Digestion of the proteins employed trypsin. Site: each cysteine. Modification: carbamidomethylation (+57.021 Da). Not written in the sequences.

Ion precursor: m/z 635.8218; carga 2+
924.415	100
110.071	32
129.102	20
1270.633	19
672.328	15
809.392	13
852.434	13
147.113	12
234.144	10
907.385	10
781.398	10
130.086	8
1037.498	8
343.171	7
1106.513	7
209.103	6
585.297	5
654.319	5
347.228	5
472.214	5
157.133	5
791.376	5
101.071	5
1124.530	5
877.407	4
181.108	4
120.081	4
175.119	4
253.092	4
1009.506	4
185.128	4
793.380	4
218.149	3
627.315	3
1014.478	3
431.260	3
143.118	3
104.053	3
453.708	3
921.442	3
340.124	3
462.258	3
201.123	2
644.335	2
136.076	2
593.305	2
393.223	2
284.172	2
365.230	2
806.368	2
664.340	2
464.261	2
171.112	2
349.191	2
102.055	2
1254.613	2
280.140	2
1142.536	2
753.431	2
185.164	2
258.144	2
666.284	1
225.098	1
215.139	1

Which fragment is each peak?
147.113  y1
234.144  y2
347.228  y3
462.258  y4
343.171  b3
472.214  b4
585.297  b5
672.328  b6
809.392  b7
924.415  b8
1037.498  b9
1124.530  b10
129.102  y1-H2O
130.086  y1-NH3
654.319  b6-H2O
791.376  b7-H2O
907.385  b8-NH3
453.708  b8-H2O(2+)
1106.513  b10-H2O
644.335  a6
781.398  a7
1009.506  a9
1270.633  parent
201.123  int. LS
225.098  int. SH
253.092  int. HD
340.124  int. SHD
102.055  immonium E
110.071  immonium H

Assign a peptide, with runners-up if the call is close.
RADELSHDLSK (99%)

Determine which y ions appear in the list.
y1, y2, y3 and y4.

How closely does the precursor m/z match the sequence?
Error -1.8 ppm vs. calculated m/z 635.8229.